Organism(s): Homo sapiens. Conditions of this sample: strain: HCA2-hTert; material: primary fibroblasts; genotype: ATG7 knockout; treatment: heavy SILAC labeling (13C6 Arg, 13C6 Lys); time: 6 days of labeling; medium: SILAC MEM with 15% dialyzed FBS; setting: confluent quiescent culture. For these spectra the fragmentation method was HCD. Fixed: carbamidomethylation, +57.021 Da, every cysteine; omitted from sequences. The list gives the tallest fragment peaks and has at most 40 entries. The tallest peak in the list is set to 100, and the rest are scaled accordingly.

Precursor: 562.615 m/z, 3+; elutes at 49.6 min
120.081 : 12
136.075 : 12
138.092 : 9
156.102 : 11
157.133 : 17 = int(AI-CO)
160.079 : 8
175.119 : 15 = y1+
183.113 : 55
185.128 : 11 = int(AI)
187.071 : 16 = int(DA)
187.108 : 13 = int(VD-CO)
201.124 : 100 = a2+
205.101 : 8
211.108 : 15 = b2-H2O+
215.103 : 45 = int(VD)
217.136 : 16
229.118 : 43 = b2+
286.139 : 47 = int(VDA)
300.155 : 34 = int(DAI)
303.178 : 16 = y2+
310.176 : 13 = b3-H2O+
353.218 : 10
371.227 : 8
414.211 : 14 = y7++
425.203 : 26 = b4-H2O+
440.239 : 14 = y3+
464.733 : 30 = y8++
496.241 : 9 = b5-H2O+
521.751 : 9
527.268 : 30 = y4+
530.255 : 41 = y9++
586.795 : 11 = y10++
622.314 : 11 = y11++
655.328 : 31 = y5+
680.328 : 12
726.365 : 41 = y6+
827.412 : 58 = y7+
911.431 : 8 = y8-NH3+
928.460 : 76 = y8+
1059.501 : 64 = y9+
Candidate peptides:
#1 EVVDAIMTTAQSHQR | 99%
Modified residues: none
Theoretical neutral mass: 1684.8203 Da
Share of listed intensity explained: 83%
Source protein: ATP-dependent 6-phosphofructokinase, platelet type (PFKP, Q01813)
Location: 196-210
Protein's organism: Homo sapiens
Precursor neutral mass: 1684.823 Da
Stretches of unproven order: E1-V2, V3-D4